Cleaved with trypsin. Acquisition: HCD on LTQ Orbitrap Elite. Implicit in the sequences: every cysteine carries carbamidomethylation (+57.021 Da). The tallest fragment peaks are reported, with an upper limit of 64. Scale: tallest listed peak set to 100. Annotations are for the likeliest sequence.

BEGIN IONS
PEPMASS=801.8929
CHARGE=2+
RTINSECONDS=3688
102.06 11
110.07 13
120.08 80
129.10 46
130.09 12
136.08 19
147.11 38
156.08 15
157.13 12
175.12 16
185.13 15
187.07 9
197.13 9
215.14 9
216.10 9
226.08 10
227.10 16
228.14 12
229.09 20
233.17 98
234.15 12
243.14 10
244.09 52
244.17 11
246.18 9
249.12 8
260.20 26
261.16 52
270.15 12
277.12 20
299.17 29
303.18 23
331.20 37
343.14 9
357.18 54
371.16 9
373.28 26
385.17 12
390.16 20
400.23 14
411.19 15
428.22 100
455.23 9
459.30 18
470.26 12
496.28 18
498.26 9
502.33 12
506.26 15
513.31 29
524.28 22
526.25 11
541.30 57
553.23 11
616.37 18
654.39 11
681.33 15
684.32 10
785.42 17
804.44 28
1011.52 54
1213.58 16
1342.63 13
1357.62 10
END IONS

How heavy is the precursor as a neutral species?
In daltons, 1601.771, from (m/z − 1.00728) × 2.

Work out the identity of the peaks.
147.11 -> y1, 234.15 -> y2, 331.20 -> y3, 459.30 -> y4, 785.42 -> y6, 1011.52 -> y8, 506.26 -> y8^2, 1213.58 -> y10, 1342.63 -> y11, 261.16 -> b2, 129.10 -> y1-H2O, 130.09 -> y1-NH3, 233.17 -> a2, 553.23 -> int. PEYY, 681.33 -> int. PEYYK, 102.06 -> Imm-E, 120.08 -> Imm-F, 136.08 -> Imm-Y

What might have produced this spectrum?
#1 LFESDPEYYKPSK, probability 0.99

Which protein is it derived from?
Pleiotropic ABC efflux transporter of multiple drugs CDR1 (CDR1, Q5ANA3), residues 108 to 120.